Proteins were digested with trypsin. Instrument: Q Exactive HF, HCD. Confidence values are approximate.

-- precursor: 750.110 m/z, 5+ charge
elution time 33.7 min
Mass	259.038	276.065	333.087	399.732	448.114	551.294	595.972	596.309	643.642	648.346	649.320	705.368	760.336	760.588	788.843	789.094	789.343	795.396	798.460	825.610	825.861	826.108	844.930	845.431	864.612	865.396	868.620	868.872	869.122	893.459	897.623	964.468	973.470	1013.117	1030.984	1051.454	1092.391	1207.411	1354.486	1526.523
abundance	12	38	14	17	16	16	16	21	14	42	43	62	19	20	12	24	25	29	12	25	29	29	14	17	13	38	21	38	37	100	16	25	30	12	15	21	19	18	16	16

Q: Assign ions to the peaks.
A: 551.294 [y4+]; 648.346 [y5+]; 705.368 [y6+]; 865.396 [y7+]; 964.468 [y8+]; 795.396 [y13++]; 844.930 [y14++]; 893.459 [y15++]; 595.972 [y15+++]; 973.470 [y16++]; 649.320 [y16+++]; 1030.984 [y17++]; 1013.117 [y25+++]; 1051.454 [y26+++]; 276.065 [b2+]; 333.087 [b3+]; 448.114 [b4+]; 596.309 [y15+++ isotope]; 845.431 [y14++ isotope]

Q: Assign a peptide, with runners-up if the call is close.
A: C(+57.02)DGDFDC(+57.02)EDRTDEADC(+57.02)PVKRPEDVC(+57.02)GPTQFR
Conf.: 99%

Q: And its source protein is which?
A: Basement membrane-specific heparan sulfate proteoglycan core protein (A0A481BCW8), residues 347 to 377 (shared; other genes: 14).

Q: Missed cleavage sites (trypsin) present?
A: Cleavage did not occur after R10 and K19; the total is 2.

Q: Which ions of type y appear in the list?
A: y4, y5, y6, y7, y8, y13, y14, y15, y16, y17, y25 and y26.

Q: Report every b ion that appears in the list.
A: b2, b3 and b4.